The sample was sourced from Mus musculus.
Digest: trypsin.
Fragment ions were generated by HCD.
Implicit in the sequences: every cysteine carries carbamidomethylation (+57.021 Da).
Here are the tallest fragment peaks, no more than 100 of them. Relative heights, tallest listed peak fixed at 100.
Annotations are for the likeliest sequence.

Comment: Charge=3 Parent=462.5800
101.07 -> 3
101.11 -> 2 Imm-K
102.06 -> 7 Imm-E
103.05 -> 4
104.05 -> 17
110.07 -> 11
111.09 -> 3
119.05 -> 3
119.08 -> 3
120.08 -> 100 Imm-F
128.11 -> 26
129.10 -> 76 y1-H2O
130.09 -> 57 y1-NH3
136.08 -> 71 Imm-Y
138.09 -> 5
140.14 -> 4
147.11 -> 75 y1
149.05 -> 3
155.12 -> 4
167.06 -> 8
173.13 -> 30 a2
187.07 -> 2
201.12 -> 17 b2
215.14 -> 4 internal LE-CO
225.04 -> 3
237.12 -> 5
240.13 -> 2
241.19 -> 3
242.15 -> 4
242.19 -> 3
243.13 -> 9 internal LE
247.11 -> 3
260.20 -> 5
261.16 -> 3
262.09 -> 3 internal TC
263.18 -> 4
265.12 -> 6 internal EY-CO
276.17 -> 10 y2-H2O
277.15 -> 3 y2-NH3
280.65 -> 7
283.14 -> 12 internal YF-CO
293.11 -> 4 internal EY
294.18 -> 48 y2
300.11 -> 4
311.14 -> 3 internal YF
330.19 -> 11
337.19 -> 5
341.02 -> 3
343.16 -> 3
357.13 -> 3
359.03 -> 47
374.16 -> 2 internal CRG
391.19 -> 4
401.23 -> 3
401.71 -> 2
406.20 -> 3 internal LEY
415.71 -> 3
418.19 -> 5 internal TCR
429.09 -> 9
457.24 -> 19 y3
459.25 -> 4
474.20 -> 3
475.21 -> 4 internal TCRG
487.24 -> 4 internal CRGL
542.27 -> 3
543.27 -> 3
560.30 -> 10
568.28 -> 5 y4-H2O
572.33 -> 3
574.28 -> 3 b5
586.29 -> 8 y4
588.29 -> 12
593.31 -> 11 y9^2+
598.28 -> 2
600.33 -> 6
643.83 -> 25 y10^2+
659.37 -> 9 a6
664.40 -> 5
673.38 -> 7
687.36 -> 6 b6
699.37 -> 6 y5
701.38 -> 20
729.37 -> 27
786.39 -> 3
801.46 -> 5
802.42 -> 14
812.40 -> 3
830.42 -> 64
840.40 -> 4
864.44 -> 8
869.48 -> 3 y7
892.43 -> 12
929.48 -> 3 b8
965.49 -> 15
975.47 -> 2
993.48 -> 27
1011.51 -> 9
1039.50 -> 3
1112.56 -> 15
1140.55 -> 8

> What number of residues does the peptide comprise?
Its length is 11 residues.

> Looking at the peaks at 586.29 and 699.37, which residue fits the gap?
Here the gap is 113.08, a match for leucine or isoleucine (L/I) with its residue mass of 113.08.

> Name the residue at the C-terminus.
The residue is lysine (K).

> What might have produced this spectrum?
VTCRGLLEYFK
Probability: 99%
Also possible: nothing close

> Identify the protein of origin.
Atlastin-3 (Atl3, Q91YH5), residues 316 to 326.

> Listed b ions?
b2, b5, b6 and b8.

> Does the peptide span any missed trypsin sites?
1, located after R4.